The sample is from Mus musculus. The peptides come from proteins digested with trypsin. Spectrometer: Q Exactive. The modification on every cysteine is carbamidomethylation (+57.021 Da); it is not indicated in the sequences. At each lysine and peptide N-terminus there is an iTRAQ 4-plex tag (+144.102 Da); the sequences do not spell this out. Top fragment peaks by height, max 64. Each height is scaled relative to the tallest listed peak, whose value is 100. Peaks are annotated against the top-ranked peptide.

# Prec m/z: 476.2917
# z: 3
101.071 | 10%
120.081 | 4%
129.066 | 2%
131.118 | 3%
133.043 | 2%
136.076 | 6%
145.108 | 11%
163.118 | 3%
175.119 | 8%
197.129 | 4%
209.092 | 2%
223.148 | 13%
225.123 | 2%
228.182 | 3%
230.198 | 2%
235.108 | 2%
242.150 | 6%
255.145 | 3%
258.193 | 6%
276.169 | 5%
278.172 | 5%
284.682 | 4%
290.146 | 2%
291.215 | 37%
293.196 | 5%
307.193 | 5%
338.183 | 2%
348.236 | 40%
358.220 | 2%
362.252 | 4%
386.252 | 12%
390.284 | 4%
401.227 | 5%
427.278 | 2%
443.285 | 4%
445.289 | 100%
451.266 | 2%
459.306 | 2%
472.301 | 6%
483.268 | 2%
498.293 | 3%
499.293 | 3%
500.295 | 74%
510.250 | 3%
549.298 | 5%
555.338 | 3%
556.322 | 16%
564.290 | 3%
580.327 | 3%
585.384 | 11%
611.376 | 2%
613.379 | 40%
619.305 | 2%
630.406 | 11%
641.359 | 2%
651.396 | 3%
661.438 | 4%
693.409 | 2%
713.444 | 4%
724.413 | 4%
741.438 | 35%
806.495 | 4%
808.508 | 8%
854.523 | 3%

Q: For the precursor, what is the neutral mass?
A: 1425.853 Da; that is (m/z − 1.00728) times 3.

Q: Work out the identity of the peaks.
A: 101.071 -> imm(Q) | 145.108 -> cleaved tag | 223.148 -> y3++ | 230.198 -> a1+ | 242.150 -> LQ internal | 258.193 -> b1+ | 291.215 -> y1+ | 348.236 -> y2+ | 386.252 -> b2+ | 427.278 -> y3-H2O+ | 445.289 -> y3+ | 472.301 -> a3+ | 483.268 -> b3-NH3+ | 500.295 -> b3+ | 555.338 -> y4-H2O+ | 556.322 -> y4-NH3+ | 585.384 -> a4+ | 613.379 -> b4+ | 713.444 -> a5+ | 724.413 -> b5-NH3+ | 741.438 -> b5+ | 854.523 -> b6+

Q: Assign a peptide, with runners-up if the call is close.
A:
* LQNLQLQPGK [99%]

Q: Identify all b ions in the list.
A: b1, b2, b3, b4, b5 and b6.

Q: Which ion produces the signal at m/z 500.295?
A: m/z 500.295 is b3+: the first 3 residues (LQN), charge 1+.